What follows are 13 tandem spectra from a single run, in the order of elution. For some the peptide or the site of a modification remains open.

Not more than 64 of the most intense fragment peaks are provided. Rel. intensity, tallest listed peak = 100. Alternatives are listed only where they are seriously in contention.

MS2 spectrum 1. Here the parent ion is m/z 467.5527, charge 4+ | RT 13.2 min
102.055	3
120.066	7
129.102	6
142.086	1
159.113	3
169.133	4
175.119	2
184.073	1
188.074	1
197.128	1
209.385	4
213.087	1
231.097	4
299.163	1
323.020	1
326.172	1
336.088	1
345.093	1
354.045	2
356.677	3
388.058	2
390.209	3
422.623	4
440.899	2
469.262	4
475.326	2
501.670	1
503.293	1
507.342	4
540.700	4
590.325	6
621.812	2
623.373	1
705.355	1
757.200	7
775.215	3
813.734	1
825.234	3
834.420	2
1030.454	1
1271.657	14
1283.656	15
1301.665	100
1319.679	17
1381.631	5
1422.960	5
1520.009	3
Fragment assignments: y1 (120.066), b2 2+ (129.102), b12 (1422.960), b13 (1520.009), b13 3+ (507.342), y1-H2O (102.055), y2-H2O (231.097)
Suggested sequence: KKKKNKKKKSPVPVET
Probability correct: 0.85
Alternative assignments: other (confidence 0.15)
Elemental formula: C84H155N25O22
Theoretical neutral mass: 1866.1779 Da
Bonds covered: 4 of 15
Source protein: Leucine-rich repeat flightless-interacting protein 1 (LRRFIP1, Q32MZ4)
Protein positions: 572-587
Order not fixed by the main ion series: K3-V12, V14-E15

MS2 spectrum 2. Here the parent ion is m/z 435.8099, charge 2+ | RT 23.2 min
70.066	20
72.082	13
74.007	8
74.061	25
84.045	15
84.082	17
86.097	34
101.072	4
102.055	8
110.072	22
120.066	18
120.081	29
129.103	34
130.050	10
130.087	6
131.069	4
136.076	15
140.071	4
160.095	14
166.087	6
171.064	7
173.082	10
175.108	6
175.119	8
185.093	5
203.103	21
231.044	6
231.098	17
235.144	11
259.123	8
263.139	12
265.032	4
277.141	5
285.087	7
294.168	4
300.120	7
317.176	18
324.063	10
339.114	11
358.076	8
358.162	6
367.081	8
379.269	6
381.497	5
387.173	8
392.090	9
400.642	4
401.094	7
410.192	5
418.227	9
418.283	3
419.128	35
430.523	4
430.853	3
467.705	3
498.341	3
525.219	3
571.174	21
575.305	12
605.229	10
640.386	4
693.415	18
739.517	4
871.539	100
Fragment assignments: none
Suggested sequence: no peptide assigned

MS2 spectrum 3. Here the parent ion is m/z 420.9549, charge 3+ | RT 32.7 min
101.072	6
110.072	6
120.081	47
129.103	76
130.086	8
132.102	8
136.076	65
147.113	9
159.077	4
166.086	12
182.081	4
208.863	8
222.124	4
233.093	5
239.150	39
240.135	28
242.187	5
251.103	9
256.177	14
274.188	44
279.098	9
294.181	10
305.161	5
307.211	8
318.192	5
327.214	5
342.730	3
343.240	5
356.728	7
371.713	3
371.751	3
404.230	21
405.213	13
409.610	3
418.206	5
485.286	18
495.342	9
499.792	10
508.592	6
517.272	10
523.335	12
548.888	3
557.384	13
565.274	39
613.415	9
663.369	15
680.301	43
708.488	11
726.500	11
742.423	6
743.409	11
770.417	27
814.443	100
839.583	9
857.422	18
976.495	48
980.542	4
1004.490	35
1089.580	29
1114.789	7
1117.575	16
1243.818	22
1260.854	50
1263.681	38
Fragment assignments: y1 (166.086), y2 (294.181), b5 (613.415), b5 2+ (307.211), b6 (726.500), b7 (839.583), b6-H2O (708.488), precursor (1260.854), immonium F (120.081)
Suggested sequence: KRLSKLIKKF
Probability correct: 0.90
Elemental formula: C60H109N17O12
Theoretical neutral mass: 1259.8442 Da
Bonds covered: 5 of 9
Source protein: Ribosomal RNA processing protein 1 homolog B (RRP1B, Q14684)
Protein positions: 322-331
Order not fixed by the main ion series: K1-K5

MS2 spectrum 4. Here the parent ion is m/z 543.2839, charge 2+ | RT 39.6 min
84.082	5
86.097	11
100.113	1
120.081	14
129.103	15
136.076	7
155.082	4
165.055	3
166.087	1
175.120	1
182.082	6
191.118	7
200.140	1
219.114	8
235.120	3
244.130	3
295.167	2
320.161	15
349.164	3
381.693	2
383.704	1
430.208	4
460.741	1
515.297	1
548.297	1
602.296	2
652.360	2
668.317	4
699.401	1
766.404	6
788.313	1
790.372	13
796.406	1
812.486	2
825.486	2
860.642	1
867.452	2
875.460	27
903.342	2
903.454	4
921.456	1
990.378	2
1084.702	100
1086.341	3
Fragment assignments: y1 (166.087), y3 (320.161), y6 (668.317), y7 (796.406), y8 (867.452), b2 (219.114), b5 (515.297), b6 (652.360), b7 (766.404), b7 2+ (383.704), b9 2+ (460.741), y9-NH3 (921.456), b9-NH3 (903.454), a2 (191.118), int PHN (349.164), immonium K-NH3 (84.082), immonium F (120.081)
Suggested sequence: FAAKPHNPGF
Probability correct: 0.90
Elemental formula: C52H72N14O12
Theoretical neutral mass: 1084.5454 Da
Bonds covered: 7 of 9
Source protein: Interleukin enhancer-binding factor 3 (ILF3, Q12906)
Protein positions: 614-623
Order not fixed by the main ion series: F1-A2, P8-G9

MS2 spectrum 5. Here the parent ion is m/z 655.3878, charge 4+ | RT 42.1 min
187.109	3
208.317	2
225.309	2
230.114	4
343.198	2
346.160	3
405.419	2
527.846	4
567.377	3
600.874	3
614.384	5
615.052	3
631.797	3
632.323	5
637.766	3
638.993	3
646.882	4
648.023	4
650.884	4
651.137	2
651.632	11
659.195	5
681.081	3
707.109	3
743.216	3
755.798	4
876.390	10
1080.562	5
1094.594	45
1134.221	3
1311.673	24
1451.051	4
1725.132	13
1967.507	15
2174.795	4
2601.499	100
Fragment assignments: none
Suggested sequence: no peptide assigned

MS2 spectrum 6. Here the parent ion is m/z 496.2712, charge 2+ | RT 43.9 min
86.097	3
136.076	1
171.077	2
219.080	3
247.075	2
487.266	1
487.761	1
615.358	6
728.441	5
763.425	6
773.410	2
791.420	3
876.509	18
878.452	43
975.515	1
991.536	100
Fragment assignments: none
Suggested sequence: unknown

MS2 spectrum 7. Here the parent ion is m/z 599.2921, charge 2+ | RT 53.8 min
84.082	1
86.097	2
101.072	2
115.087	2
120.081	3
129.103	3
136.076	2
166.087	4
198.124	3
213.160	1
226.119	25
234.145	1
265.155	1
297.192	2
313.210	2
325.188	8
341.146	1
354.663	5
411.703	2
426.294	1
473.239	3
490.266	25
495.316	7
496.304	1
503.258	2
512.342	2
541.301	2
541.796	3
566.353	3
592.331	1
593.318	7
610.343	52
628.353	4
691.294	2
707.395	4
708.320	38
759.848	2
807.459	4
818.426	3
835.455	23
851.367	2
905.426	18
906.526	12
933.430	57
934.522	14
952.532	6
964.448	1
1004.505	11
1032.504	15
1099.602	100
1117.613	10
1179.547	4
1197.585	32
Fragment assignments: y1 (166.087), y2 (265.155), y4 (490.266), b5 (708.320), b5 2+ (354.663), b7 (933.430), b8 (1032.504), y4-NH3 (473.239), a8 (1004.505), precursor (1197.585), int PQV (325.188), immonium L/I (86.097), immonium Q (101.072), immonium F (120.081), immonium Y (136.076)
Suggested sequence: HFYIM[Oxidation]PQVF
Probability correct: 0.60
Alternative assignments: other (confidence 0.40)

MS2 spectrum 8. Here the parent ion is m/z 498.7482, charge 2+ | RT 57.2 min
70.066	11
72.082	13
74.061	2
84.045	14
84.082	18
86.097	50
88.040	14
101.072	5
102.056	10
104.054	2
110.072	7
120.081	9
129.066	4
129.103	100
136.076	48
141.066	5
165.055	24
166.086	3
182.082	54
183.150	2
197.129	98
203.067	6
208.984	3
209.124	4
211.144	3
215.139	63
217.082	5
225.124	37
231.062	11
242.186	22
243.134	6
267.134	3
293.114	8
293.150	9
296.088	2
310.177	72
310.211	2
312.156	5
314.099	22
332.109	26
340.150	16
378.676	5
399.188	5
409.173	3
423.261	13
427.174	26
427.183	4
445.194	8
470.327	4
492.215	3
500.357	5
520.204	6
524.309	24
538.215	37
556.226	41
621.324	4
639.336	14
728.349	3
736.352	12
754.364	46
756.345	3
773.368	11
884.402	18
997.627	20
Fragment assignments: y1 (182.082), y2 (310.177), y3 (423.261), y4 (524.309), y5 (639.336), y6 (754.364), b2 (243.134), y2-NH3 (293.150), y5-H2O (621.324), y6-H2O (736.352), b2-H2O (225.124), b3-H2O (340.150), b5-H2O (556.226), a1 (102.056), a2 (215.139), int DD-CO (203.067), int DT (217.082), int DD (231.062), int LK (242.186), int DDT-H2O (314.099), int DDT (332.109), int LDDT (445.194), immonium T (74.061), immonium E-H2O (84.045), immonium K-NH3 (84.082), immonium L/I (86.097), immonium D (88.040), immonium Y (136.076)
Suggested sequence: ELDDTLKY
Probability correct: 0.98
Elemental formula: C44H69N9O17
Theoretical neutral mass: 995.4811 Da
Bonds covered: 6 of 7
Order not fixed by the main ion series: E1-L2

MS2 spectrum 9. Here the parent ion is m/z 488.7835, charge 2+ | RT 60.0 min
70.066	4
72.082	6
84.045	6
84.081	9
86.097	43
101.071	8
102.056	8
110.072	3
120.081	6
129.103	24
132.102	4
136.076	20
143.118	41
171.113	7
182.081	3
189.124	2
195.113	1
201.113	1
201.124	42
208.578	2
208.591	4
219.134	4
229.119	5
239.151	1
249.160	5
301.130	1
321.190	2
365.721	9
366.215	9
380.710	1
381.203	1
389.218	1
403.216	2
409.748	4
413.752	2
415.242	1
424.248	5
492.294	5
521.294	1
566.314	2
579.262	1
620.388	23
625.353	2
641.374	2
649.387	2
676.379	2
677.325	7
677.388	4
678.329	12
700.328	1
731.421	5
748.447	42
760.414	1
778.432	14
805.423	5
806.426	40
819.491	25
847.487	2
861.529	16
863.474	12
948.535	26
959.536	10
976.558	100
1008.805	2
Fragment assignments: y1 (132.102), y2 (189.124), y4 (492.294), y5 (620.388), y6 (748.447), y7 (861.529), b2 (229.119), b5 (641.374), b5 2+ (321.190), y2-H2O (171.113), y6-NH3 (731.421), y6-NH3 2+ (366.215), a2 (201.124), precursor (976.558), immonium Q-NH3 (84.045), immonium K-NH3 (84.081), immonium L/I (86.097), immonium Q (101.071), immonium F (120.081)
Suggested sequence: DIQKRFGL
Probability correct: 0.99
Elemental formula: C44H73N13O12
Theoretical neutral mass: 975.5502 Da
Bonds covered: 7 of 7
Source protein: NADH dehydrogenase [ubiquinone] iron-sulfur protein 5 (NDUFS5, O43920)
Protein positions: 5-12
Order not fixed by the main ion series: none

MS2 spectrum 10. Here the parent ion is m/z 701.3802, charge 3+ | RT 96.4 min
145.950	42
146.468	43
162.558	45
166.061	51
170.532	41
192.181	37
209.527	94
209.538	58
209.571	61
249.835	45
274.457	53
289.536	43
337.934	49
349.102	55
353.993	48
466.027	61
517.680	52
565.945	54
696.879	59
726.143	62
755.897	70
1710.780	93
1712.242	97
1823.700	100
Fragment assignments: none
Suggested sequence: no confident match

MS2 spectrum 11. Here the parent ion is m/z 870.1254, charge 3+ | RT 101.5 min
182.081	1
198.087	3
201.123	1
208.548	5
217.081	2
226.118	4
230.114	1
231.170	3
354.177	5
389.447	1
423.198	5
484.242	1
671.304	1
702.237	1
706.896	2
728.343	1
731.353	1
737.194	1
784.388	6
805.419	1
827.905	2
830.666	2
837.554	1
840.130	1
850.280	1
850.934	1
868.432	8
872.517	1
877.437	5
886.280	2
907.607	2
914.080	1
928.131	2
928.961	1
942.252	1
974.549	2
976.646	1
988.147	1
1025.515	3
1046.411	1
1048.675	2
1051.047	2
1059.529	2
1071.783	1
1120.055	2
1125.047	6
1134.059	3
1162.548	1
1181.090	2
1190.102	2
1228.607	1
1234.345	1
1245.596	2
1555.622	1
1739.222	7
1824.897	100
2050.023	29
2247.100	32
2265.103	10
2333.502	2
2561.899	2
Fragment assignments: y2 (231.170), b2 (217.081), b12 2+ (671.304), b14 2+ (784.388), b15 2+ (827.905), b16 2+ (877.437), b17 (1824.897), b19 (2050.023), b19 2+ (1025.515), b21 (2265.103), b16-H2O 2+ (868.432), b21-H2O (2247.100), b22-NH3 2+ (1181.090), int SL (201.123), int PQ (226.118), int PQQ (354.177)
Suggested sequence: TDSSLSDDRLNHLLSVAPQQSLVL
Probability correct: 0.90
Elemental formula: C111H186N32O40
Theoretical neutral mass: 2607.3504 Da
Bonds covered: 9 of 23
Source protein: Mitochondrial chaperone BCS1 (BCS1L, Q9Y276)
Protein positions: 257-280
Order not fixed by the main ion series: T1-D2, S3-H12, P18-Q19, Q20-S21, V23-L24

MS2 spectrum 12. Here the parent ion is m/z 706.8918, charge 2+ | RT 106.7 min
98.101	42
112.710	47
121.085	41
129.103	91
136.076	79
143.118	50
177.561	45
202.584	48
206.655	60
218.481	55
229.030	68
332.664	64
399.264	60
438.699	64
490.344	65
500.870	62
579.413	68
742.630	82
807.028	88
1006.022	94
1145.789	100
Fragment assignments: none
Suggested sequence: no peptide assigned

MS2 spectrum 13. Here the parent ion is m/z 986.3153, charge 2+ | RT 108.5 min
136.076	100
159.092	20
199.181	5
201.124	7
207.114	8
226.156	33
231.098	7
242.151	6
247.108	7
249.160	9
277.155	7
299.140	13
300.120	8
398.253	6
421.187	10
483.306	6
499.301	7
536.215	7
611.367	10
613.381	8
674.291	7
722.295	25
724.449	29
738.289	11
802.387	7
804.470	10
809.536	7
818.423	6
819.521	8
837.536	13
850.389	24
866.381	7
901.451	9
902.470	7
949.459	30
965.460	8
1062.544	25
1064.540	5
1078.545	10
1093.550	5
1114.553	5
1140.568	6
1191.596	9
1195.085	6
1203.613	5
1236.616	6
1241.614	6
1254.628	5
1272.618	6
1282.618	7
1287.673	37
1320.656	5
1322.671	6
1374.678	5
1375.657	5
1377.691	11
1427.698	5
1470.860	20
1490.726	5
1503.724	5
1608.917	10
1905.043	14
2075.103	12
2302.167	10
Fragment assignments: none
Suggested sequence: no confident match

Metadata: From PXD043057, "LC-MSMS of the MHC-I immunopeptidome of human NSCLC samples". The origin of the sample is Homo sapiens. Sample details: material: lung tumor tissue; clinical group: non-small cell lung carcinoma; extract: MHC class I immunoprecipitation (W6/32), eluted peptides. No protease step here; the peptides were measured undigested. For these measurements the instrument was orbitrap.